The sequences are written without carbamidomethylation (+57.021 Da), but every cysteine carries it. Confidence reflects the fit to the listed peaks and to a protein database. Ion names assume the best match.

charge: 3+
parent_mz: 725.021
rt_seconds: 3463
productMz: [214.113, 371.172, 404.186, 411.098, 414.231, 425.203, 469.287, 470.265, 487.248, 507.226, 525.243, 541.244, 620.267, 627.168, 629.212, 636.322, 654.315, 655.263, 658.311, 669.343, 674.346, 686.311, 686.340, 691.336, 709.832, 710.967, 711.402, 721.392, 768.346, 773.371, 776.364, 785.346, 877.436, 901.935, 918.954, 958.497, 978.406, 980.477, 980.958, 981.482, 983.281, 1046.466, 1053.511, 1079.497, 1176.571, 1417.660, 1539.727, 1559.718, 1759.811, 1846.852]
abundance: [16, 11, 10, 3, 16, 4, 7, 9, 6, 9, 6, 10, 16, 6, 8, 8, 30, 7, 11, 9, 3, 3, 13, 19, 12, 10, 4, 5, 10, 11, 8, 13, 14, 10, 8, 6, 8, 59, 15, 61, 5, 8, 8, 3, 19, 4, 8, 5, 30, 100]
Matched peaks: y3 +DNR = 404.186, y4 +H = 541.244, y5 +K = 669.343, y11 = 1417.660, y13²⁺ +GA = 773.371, y15 +DV = 1759.811, y16 +S = 1846.852, y17²⁺ +L = 980.477, b4 = 414.231, b10-NH3 = 981.482, int(PFFD) = 507.226
Top candidate: NVLSDVGANQPFFDKHDNR
ID confidence: 0.90
Elemental formula: C94H141N29O31 | Explained intensity: 47% | Source protein: Pectate lyase (BKM63_19820, A0A1J7BNB4) | Protein's organism: Flavobacterium johnsoniae | Measured neutral mass: 2172.041 Da | Order not fixed by the main ion series: N1-V2, D5-V6, G7-A8, N9-D14, D17-R19

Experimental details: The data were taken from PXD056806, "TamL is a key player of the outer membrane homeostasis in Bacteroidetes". Source species: Flavobacterium johnsoniae. The sample: medium: CYE medium. Digestion was done with trypsin. Acquisition was done on timsTOF Pro.